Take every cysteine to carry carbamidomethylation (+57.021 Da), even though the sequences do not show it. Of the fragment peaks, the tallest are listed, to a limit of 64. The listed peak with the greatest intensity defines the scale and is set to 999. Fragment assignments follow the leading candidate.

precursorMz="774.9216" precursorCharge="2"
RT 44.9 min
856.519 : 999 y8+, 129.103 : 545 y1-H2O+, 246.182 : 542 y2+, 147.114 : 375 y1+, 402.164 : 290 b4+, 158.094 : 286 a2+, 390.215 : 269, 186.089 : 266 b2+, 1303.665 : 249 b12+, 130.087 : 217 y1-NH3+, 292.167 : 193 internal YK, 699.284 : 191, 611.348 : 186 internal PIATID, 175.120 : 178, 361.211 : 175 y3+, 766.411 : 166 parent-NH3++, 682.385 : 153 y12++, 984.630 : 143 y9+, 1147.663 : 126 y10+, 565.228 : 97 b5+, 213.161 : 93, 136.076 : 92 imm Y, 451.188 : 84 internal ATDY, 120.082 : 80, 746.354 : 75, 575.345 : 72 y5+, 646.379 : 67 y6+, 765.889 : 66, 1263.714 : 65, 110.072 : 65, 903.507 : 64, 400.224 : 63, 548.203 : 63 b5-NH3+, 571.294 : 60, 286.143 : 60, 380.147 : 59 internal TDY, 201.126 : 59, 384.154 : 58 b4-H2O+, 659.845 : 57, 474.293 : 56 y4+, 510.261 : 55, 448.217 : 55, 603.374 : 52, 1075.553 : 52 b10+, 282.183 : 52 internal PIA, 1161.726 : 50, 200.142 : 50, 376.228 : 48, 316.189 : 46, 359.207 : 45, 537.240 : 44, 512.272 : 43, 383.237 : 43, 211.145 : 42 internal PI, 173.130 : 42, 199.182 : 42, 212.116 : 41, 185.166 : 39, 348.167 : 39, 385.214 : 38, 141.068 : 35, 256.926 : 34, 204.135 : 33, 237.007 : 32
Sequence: NATDYKPIATIDVK (99%)
Elemental formula: C69H113N17O23; Precursor mass error: +5.9 ppm; Bond coverage: 10 of 13; Neutral mass: 1547.829 Da

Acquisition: Sample source (organism): Homo sapiens. The peptide ions were fragmented by HCD.